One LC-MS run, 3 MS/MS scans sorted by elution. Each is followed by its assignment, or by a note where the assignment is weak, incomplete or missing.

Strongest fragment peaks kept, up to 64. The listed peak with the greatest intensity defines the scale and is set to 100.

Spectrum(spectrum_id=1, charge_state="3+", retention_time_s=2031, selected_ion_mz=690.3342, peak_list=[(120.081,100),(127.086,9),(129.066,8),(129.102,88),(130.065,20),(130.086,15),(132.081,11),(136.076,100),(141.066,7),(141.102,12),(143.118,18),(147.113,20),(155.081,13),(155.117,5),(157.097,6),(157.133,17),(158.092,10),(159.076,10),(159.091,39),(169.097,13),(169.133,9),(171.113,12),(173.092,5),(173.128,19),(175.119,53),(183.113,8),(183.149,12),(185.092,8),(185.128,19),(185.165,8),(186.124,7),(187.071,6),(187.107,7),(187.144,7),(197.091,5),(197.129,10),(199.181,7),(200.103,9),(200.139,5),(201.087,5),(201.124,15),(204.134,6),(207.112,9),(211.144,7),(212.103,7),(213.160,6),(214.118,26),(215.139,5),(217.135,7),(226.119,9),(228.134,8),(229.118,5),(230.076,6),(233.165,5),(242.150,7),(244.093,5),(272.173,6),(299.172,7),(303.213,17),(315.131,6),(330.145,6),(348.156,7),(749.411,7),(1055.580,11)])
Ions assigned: 147.113 = y1, 204.134 = y2, 749.411 = y7, 129.102 = y1-18, 130.086 = y1-17, 186.124 = y2-18, 187.107 = y2-17, 120.081 = Imm-F
Proposed peptide: MNDAGAVMLLTSDGQFRGGK picked at isotope +1 (0.30) / MN(+0.98)DAGAVMLLTSDGQFRGGK (0.20)
Either deamidation, or the instrument picked a heavier isotope.
Precursor neutral mass: 2067.981 Da (M+1 peak)

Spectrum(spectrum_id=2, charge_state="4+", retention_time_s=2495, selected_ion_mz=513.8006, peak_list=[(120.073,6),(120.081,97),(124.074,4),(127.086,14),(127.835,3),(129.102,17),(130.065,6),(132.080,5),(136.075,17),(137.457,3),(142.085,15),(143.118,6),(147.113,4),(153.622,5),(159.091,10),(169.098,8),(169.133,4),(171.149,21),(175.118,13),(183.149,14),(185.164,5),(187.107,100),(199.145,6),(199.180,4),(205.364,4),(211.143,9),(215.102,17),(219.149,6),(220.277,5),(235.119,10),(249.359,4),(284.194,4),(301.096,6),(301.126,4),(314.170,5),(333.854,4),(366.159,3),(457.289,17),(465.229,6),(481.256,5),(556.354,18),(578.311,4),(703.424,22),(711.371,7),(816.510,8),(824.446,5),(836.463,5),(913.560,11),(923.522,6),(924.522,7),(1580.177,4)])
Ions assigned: 147.113 = y1, 457.289 = y4, 556.354 = y5, 703.424 = y6, 816.510 = y7, 913.560 = y8, 215.102 = b2, 314.170 = b3, 129.102 = y1-18, 187.107 = a2, 171.149 = internal VV-28, 183.149 = internal IP-28, 199.145 = internal VV, 211.143 = internal IP, 235.119 = internal PH, 366.159 = internal PHM, 465.229 = internal PHMV, 481.256 = internal VFPH, 578.311 = internal PHMVI, 120.081 = Imm-F
Proposed peptide: DVVVFPHMVIPLFVGRPK picked at isotope +2 (0.90)
Chemical formula: C99H156N24O21S | Precursor neutral mass: 2051.173 Da (M+2 peak)

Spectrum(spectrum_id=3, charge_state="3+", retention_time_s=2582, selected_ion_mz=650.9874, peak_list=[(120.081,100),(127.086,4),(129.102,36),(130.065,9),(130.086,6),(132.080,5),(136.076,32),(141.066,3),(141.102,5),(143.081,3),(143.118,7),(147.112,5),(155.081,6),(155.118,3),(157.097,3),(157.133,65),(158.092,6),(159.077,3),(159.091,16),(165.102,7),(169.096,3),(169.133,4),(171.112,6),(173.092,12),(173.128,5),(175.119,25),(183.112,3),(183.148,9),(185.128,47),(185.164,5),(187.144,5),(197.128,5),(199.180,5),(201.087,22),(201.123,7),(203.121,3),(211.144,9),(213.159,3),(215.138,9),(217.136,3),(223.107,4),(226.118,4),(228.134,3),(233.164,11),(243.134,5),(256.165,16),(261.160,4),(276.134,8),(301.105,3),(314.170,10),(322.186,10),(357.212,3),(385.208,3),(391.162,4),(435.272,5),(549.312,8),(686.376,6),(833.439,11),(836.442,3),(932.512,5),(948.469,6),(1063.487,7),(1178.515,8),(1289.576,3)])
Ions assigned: 175.119 = y1, 322.186 = y2, 435.272 = y3, 549.312 = y4, 686.376 = y5, 833.439 = y6, 948.469 = y7, 1063.487 = y8, 1178.515 = y9, 185.128 = b2, 256.165 = b3, 385.208 = b4, 158.092 = y1-17, 157.133 = a2, 357.212 = a4, 173.092 = internal AE-28, 201.087 = internal AE, 215.138 = internal EL-28, 228.134 = internal NI, 233.164 = internal LF-28, 243.134 = internal EL, 261.160 = internal LF, 276.134 = internal FQ, 314.170 = internal LAE, 391.162 = internal FQD, 120.081 = Imm-F
Proposed peptide: ALAELFQDN(+0.98)DFHNIFR (0.80) / ALAELFQDNDFHNIFR picked at isotope +1 (0.05)
Either deamidation, or the instrument picked a heavier isotope.
Precursor neutral mass: 1949.940 Da

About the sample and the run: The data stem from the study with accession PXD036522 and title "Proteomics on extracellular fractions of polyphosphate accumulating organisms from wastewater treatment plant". Freeze-dried biomass EPS extracted in 0.1 M NaOH at 80 °C, dialysed; bead beating in B-PER/TEAB, acetone precipitation, DTT/IAA, trypsin, Oasis HLB cleanup; label-free DDA shotgun proteomics on EASY nLC 1200 with Q Exactive Plus. Recorded for this sample: organism: polyphosphate accumulating organism enrichment (Ca. Accumulibacter, Dechloromonas); material: extracellular polymeric substances of enrichment biomass; treatment: 13C-acetate labelling; medium: mineral medium with acetate and yeast extract; setting: anaerobic-aerobic sequencing batch reactor, end of aerobic phase; extract: alkaline EPS extraction (0.1 M NaOH, 80 °C). Peptides were generated by digestion with trypsin. The technique used to fragment the peptides was HCD.